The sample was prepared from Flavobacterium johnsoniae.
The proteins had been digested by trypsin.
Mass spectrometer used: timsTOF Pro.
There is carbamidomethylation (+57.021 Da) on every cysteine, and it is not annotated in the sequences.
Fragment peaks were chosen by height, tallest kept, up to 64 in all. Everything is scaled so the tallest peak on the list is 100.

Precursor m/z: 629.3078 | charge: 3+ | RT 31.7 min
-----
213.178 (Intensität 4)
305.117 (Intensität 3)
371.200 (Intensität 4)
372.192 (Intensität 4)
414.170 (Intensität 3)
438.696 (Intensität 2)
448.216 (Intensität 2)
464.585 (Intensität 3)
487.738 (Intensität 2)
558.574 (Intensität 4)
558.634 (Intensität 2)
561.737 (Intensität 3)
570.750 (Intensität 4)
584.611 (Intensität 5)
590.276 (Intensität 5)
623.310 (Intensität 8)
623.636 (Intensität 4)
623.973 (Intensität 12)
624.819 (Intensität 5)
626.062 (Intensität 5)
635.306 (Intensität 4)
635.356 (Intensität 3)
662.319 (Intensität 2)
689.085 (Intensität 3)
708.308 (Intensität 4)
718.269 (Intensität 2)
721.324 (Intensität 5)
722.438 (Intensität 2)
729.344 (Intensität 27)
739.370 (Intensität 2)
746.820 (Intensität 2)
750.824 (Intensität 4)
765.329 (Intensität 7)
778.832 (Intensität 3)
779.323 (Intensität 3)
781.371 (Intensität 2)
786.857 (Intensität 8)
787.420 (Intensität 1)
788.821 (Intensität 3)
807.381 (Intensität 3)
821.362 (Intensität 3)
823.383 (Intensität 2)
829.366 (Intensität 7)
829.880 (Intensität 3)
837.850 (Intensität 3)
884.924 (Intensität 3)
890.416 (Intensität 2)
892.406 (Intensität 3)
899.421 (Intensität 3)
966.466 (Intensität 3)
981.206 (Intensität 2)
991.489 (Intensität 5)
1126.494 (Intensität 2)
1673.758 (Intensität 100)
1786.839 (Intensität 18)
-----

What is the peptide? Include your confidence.
1. VLTDYRGDAPYTYHSK - 0.99

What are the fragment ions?
371.200: y3
635.306: y5
448.216: y7²⁺
966.466: y8
729.344: y12²⁺
786.857: y13²⁺
1673.758: y14
1786.839: y15
991.489: b9
884.924: y15-H2O²⁺
787.420: b7-H2O
487.738: b9-NH3²⁺
623.310: p-H2O³⁺
623.636: p-NH3³⁺

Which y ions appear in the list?
y3, y5, y7, y8, y12, y13, y14 and y15.

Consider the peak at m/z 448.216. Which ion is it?
Ion y7²⁺ is the peak at m/z 448.216: the last 7 residues (PYTYHSK), charge 2+.

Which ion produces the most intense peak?
mz=1673.758; ion=y14; description=the last 14 residues (TDYRGDAPYTYHSK), charge 1+